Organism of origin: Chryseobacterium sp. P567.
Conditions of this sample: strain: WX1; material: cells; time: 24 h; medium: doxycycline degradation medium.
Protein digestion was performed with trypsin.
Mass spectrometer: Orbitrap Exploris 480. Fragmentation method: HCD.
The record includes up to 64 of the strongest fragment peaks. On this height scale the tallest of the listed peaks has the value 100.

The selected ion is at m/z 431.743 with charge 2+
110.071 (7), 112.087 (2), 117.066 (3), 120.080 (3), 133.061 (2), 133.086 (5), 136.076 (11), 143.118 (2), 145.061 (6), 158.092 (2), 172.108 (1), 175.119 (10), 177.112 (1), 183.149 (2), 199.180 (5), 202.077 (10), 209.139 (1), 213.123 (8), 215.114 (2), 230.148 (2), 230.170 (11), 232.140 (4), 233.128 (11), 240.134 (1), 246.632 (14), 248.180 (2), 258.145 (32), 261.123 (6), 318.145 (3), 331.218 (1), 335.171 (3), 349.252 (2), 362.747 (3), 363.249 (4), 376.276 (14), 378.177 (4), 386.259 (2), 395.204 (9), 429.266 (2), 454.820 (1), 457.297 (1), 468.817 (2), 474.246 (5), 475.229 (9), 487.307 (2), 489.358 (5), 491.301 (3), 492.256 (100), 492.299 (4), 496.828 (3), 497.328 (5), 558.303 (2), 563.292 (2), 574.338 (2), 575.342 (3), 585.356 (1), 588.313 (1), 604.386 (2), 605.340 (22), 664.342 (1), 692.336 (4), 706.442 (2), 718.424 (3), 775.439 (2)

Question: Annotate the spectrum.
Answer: 112.087 is imm. R-NH3, 117.066 is a2+, 136.076 is imm. Y, 145.061 is b2+, 158.092 is y1-NH3+, 175.119 is y1+, 215.114 is y2-NH3+, 230.148 is a3+, 232.140 is y2+, 233.128 is int(PY-CO), 240.134 is b3-H2O+, 246.632 is y4++, 258.145 is b3+, 261.123 is int(PY), 318.145 is int(PYG), 378.177 is y3-NH3+, 395.204 is y3+, 474.246 is y4-H2O+, 475.229 is y4-NH3+, 492.256 is y4+, 588.313 is y5-NH3+, 605.340 is y5+, 718.424 is y6+, 775.439 is y7+

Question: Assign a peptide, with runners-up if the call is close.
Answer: {"SGLLPYGR": "confident"}

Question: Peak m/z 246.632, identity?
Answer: The identity of the m/z 246.632 peak is y4++: the last 4 residues (PYGR), charge 2+.

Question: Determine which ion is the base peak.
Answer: For m/z 492.256, the assignment is y4+: the last 4 residues (PYGR), charge 1+.

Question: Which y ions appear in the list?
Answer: y1, y2, y3, y4, y5, y6 and y7.